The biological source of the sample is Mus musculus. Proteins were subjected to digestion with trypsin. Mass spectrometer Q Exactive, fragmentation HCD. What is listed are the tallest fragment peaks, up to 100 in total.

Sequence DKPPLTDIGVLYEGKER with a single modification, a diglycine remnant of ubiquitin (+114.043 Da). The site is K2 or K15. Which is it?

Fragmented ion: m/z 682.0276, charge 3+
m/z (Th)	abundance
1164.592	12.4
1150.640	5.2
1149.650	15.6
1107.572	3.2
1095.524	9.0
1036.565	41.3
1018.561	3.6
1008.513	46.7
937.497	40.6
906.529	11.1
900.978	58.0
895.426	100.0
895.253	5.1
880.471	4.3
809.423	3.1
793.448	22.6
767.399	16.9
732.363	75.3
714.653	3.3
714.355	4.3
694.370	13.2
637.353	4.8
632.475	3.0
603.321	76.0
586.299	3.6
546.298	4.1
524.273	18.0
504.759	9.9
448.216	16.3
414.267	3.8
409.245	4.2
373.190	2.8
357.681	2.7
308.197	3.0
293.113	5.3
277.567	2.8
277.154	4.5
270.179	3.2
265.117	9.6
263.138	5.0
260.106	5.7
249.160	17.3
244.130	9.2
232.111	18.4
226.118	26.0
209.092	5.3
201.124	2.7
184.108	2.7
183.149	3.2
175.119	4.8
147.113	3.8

The assignment to K15 agrees with y4+ at 603.321, y5+ at 732.363 and y6+ at 895.426, while the assignment to K2 does not. So it is K15: DKPPLTDIGVLYEGK[GG]ER.

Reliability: confident
Explained peaks:
- y1+, 175.119
- b2-H2O+, 226.118
- b2+, 244.130
- internal LY-CO, 249.160
- internal YE-CO, 265.117
- internal IGV, 270.179
- internal LY, 277.154
- internal YE, 293.113
- internal PPL, 308.197
- y5-H2O++, 357.681
- internal PPLT, 409.245
- y6++, 448.216
- y7++, 504.759
- internal PPLTD, 524.273
- y3+, 546.298
- y4-NH3+, 586.299
- y4+, 603.321
- internal PPLTDI, 637.353
- y5-H2O+, 714.355
- y5+, 732.363
- b7+, 767.399
- b8+, 880.471
- y6+, 895.426
- y15++, 900.978
- b9+, 937.497
- y7+, 1008.513
- b10-H2O+, 1018.561
- b10+, 1036.565
- y8+, 1107.572
- b11+, 1149.650
- y9+, 1164.592